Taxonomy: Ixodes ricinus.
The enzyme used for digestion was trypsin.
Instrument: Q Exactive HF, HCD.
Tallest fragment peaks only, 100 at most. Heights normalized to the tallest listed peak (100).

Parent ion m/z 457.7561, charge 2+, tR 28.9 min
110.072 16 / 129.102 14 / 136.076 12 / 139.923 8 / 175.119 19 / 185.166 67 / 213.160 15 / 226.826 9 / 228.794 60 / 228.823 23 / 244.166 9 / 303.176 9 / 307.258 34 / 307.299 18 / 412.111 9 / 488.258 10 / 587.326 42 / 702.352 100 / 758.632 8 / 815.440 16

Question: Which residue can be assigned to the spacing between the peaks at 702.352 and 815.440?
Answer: A residue mass of 113.084, that of leucine or isoleucine (L/I), matches the observed gap of 113.088.

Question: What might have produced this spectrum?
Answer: VIDGNLAGR
Estimated probability: 99%
Also possible: none

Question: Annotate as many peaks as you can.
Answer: y7 at 702.35, a2 at 185.17, y6 at 587.33, y1 at 175.12, y8 at 815.44, b2 at 213.16, y3 at 303.18

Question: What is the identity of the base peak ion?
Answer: You are looking at y7 at m/z 702.352, which corresponds to the last 7 residues (DGNLAGR), charge 1+.